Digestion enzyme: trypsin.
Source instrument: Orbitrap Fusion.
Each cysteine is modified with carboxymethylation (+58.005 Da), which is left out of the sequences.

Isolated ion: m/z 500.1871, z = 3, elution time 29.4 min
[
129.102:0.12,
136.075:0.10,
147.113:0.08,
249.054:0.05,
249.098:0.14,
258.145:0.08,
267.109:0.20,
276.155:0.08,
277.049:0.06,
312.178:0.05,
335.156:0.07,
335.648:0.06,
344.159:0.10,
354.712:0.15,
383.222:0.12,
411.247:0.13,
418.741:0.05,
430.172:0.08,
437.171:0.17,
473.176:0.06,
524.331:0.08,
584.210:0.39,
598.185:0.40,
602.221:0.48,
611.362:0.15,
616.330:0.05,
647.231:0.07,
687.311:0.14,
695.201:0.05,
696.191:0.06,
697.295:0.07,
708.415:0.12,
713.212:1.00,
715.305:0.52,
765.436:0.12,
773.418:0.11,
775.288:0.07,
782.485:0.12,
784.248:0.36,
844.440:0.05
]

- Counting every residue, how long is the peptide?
  Residues: 12.

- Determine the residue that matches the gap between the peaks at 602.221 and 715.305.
  A residue mass of 113.084, that of leucine or isoleucine (L/I), matches the observed gap of 113.084.

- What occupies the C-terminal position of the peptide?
  Lysine (K)

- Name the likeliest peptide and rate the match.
  EHYGDLADCCEK [0.99]

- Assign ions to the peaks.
  y5 713.212, b6 715.305, b5 602.221, y4 598.185, b5-H2O 584.210, y6 784.248, b2 267.109, y3 437.171, a6 687.311, b2-H2O 249.098, y1-H2O 129.102, immonium Y 136.075, y2-H2O 258.145, y2 276.155, b3 430.172, y1 147.113, b6-H2O 697.295, y5-NH3 696.191, int(DC) 277.049, int(HYGD) 473.176, y5-H2O 695.201, int(DC-CO) 249.054
Further peaks fit a co-eluting peptide: QEYDEAGPSIVHR (3+, m/z 500.91): y2 312.178, y3 411.247, y4 524.331, y5 611.362, y6 708.415, y7 765.436